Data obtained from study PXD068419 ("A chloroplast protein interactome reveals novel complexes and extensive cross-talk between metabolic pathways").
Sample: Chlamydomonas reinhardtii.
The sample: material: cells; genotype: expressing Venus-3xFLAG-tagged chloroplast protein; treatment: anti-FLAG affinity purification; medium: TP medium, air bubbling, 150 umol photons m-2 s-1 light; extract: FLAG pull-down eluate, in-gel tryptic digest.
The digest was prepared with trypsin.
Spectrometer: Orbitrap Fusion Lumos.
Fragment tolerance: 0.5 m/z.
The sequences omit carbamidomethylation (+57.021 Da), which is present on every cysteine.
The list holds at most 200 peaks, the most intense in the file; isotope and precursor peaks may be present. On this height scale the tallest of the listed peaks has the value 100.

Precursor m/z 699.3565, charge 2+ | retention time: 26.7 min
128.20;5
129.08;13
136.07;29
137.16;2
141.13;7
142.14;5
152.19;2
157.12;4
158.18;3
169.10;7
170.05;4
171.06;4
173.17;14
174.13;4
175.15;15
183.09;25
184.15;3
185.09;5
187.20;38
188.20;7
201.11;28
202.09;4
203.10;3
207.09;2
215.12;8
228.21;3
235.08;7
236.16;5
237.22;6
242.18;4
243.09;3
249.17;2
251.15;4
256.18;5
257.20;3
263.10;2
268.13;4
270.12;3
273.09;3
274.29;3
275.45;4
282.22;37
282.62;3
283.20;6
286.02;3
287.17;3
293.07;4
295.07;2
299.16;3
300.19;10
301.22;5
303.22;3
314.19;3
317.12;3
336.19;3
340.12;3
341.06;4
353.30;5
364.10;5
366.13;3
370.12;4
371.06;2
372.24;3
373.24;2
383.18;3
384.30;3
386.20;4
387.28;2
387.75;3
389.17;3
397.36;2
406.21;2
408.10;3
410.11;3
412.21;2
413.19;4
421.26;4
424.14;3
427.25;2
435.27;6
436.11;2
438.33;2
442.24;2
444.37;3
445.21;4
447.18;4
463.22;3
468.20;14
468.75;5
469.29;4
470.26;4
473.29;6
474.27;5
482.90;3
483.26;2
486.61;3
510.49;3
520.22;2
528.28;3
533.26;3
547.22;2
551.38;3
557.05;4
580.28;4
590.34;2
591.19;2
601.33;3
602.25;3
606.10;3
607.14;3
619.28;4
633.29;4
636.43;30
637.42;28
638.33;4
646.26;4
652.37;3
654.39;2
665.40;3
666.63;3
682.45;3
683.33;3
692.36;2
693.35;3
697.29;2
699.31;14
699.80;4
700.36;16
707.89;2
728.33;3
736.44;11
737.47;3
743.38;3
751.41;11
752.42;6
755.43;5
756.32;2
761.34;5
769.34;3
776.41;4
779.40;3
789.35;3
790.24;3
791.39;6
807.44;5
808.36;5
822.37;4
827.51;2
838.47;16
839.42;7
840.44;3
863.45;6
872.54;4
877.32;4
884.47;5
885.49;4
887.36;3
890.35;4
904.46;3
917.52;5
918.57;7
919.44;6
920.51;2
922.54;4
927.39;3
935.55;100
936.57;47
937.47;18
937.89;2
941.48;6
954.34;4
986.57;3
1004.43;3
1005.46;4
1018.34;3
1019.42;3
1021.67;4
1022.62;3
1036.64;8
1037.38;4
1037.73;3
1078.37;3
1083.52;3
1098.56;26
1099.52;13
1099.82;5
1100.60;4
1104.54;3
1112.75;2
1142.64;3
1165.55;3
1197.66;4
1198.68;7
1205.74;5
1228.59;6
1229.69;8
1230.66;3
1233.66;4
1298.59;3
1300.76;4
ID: VTVYPSDYGLQR
How sure: 99%
Mods: none; Monoisotopic mass: 1396.6987 Da; Explained intensity: 37%; Bonds covered: 9 of 11; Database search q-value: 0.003; Source protein: NUC153 domain-containing protein (CHLRE_10g452500v5, A8I029); Taxon: Chlamydomonas reinhardtii; Order taken from the database: V1-T2, G9-L10
Ions assigned: imm(Y) at 136.07, a2 at 173.17, y1 at 175.15, b2-H2O at 183.09, b2 at 201.11, b3-H2O at 282.22, b3 at 300.19, y2 at 303.22, a4 at 435.27, y8 2+ at 468.20, y4 at 473.29, y5 at 636.43, y6 at 751.41, y6 isotope at 752.42, y7 at 838.47, y7 isotope at 839.42, y8-H2O at 917.52, y8 at 935.55, y8 isotope at 936.57, y9 at 1098.56, y9 isotope at 1099.52, y10 at 1197.66